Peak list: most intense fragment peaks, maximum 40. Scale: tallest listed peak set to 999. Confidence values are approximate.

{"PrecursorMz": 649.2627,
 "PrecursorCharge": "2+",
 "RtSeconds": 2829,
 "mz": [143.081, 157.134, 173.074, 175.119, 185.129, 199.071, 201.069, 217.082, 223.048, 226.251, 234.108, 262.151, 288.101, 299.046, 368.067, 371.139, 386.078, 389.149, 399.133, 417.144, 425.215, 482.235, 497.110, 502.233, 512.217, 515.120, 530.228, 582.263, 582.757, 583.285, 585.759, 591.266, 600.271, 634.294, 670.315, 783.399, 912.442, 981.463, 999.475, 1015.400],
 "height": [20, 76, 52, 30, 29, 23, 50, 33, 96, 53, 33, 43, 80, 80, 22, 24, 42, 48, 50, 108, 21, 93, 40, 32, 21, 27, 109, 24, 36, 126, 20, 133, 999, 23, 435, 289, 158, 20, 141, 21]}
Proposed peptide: S(ph)MSELSTGYSR [0.99]
Monoisotopic mass: 1296.5057 Da
Error: +3.9 ppm
Cleavages seen: 9 of 10
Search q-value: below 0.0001
Source protein: Alkaline/neutral invertase CINV1 (CINV1, Q9LQF2)
Protein's organism: Arabidopsis thaliana
Observed mass: 1296.511 Da
Order not shown by the fragments: S1-M2
Peak labels: 175.119 -> y1; 199.071 -> SE-H2O internal; 201.069 -> b2-H3PO4; 217.082 -> SE internal; 262.151 -> y2; 288.101 -> b3-H3PO4; 299.046 -> b2; 368.067 -> b3-H2O; 386.078 -> b3; 417.144 -> b4-H3PO4; 425.215 -> y3; 482.235 -> y4; 497.110 -> b4-H2O; 515.120 -> b4; 530.228 -> b5-H3PO4; 583.285 -> y5; 600.271 -> parent-H3PO4(2+); 670.315 -> y6; 783.399 -> y7; 912.442 -> y8; 981.463 -> y9-H2O; 999.475 -> y9

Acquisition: Sample: Arabidopsis thaliana. Sample details: strain: Col-0; genotype: wild type; material: root; treatment: abscisic acid (ABA); dose: 50 µM; time: 0 min; extract: phosphopeptide enrichment (HAMMOC). Digestion was done with trypsin. MS2 spectra: HCD, acquired on Q Exactive.